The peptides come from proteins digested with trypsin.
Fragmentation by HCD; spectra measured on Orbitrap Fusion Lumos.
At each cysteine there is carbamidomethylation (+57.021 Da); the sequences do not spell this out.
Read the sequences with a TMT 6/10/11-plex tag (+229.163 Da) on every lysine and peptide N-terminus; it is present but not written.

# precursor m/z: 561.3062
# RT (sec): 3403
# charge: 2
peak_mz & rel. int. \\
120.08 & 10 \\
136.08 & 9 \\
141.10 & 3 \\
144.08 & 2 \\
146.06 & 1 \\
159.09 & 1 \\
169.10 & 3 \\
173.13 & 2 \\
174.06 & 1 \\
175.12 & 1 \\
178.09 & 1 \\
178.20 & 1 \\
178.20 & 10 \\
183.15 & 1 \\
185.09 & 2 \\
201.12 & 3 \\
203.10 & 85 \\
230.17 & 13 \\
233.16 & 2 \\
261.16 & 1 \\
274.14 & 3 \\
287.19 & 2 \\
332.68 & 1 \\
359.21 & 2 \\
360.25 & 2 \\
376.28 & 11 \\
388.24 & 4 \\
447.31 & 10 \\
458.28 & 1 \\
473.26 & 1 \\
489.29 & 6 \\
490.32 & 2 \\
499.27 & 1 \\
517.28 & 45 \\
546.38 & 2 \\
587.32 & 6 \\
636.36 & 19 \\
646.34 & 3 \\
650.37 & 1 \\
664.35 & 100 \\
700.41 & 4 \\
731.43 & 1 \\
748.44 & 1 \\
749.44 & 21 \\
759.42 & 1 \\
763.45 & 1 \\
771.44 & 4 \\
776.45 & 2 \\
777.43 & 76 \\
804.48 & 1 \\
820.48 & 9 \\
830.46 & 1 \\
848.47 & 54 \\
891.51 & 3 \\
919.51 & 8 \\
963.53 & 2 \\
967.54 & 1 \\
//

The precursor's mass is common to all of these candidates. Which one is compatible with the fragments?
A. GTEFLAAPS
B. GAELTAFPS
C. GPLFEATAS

Option A, GTEFLAAPS. Ion matches (b and y): 9 for A, 3 for B and 1 for C.

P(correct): 99%
Assignments: b4 664.35 | y2 203.10 | b5 777.43 | b6 848.47 | b3 517.28 | a5 749.44 | a4 636.36 | tag ion 230.17 | imm. F 120.08 | a6 820.48 | b7 919.51 | y6-H2O 587.32 | a3 489.29 | b2 388.24 | y3 274.14 | internal-AP 169.10 | internal-AP-CO 141.10 | b4-H2O 646.34 | a7 891.51 | a2 360.25 | b1 287.19 | y2-H2O 185.09 | internal-FL-CO 233.16 | b3-H2O 499.27 | internal-FL 261.16 | b5-H2O 759.42 | b6-H2O 830.46